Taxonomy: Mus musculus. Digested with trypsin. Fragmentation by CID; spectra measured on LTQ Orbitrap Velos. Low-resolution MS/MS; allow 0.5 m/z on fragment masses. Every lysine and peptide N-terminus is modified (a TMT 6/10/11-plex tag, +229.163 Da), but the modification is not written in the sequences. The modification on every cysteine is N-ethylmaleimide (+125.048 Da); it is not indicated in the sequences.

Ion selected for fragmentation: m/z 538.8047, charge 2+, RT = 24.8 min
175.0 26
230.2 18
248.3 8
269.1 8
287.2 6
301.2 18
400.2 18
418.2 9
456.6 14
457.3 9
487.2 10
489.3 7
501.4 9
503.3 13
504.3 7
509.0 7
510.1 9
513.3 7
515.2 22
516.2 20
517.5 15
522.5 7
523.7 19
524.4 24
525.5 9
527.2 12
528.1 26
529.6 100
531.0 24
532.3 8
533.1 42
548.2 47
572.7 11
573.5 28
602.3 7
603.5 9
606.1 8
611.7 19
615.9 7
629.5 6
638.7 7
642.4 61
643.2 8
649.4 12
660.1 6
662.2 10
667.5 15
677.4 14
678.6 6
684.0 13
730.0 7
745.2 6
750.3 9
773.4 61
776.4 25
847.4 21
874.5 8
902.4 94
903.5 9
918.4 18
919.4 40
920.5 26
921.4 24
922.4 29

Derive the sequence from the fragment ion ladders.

The uncharged mass of the precursor at m/z 538.8047 (2+) is 1075.595 Da.

Start at 19.018 (water plus a proton) and follow the y series from the C-terminus:
y1 175.0: +156.0 = R
y 548.2: +373.2 = a gap that this step does not resolve
y 677.4: +129.2 = E
y 776.4: +99.0 = V
Difference between MH+ and the last y ion: 300.2 = A with the terminal +229.16

Stepping through the b ions from the N-terminus, beginning from a proton (1.007):
b1 301.2: +300.2 = A with the terminal +229.16
b2 400.2: +99.0 = V
b4 642.4: +242.2 = maybe E + L/I, or N + Q; order not shown
b5 773.4: +131.0 = M
b6 902.4: +129.0 = E
Beyond the last b ion, up to the whole peptide (MH+, less water): 156.2 = R

From b 642.4, y 548.2 and the neutral mass: 113.0 = L/I

matched_peptide = AVELMER; calculated_mass = 1075.590 Da. The ladders do not distinguish L from I.

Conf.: 99%
Annotated peaks: 175.0 = y1, 548.2 = y4, 677.4 = y5, 776.4 = y6, 301.2 = b1, 400.2 = b2, 642.4 = b4, 773.4 = b5, 902.4 = b6, 287.2 = y2-NH3, 418.2 = y3-NH3, 874.5 = a6, 529.6 = p-H2O²⁺, 643.2 = b4 13C, 903.5 = b6 13C